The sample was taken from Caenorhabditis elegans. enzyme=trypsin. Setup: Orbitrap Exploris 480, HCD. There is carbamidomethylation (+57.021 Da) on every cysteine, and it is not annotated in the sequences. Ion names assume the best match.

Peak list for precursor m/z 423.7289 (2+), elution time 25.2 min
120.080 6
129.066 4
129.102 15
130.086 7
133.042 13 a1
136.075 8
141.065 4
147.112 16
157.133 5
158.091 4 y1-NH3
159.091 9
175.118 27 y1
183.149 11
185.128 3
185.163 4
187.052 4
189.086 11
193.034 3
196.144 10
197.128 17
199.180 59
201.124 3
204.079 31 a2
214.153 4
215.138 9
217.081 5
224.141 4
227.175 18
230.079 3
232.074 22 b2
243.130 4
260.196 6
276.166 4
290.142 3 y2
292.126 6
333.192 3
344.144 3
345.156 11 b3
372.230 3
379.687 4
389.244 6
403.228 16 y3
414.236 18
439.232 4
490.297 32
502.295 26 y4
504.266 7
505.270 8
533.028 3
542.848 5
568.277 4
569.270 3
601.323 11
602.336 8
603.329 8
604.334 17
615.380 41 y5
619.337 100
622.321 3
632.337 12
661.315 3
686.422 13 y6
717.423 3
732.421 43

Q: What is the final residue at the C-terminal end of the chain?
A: Arginine [R].

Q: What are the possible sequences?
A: CALVIDR
Match confidence: confident
Other contenders: nothing close

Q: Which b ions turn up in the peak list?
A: b2 and b3.

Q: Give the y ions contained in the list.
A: y1, y2, y3, y4, y5 and y6.

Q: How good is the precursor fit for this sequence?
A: The calculated m/z is 423.7287, so the error is +0.4 ppm.

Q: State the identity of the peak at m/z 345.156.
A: The m/z 345.156 peak is b3, meaning the first 3 residues (CAL), charge 1+.